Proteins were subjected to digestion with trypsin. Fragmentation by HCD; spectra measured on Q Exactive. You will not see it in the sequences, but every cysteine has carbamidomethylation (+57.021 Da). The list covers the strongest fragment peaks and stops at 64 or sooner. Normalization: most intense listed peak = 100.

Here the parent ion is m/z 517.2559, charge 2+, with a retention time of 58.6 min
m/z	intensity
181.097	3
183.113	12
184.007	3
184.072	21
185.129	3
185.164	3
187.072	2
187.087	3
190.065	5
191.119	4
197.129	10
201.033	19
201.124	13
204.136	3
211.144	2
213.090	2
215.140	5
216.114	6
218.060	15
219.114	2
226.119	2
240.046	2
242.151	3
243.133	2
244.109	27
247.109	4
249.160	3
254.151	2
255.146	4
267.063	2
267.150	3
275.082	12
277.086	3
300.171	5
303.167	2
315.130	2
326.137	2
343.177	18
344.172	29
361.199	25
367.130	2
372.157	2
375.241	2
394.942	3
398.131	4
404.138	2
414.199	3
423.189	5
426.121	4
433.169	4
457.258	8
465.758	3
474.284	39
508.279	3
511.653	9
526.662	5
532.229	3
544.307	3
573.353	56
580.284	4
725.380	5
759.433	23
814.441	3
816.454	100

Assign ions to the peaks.
190.065 is a2+, 216.114 is internal GW-CO, 218.060 is b2+, 244.109 is internal GW, 275.082 is b3+, 300.171 is internal IW, 343.177 is internal GWV, 344.172 is y2-NH3+, 361.199 is y2+, 404.138 is internal CGW, 457.258 is y3-NH3+, 474.284 is y3+, 573.353 is y4+, 759.433 is y5+, 816.454 is y6+

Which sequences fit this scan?
GCGWVIWR 99%

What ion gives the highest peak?
Assignment for m/z 816.454: y6+, i.e. the last 6 residues (GWVIWR), charge 1+.

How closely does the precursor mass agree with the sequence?
From the calculated m/z, 517.2555, an error of +0.9 ppm follows.

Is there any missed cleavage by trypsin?
None.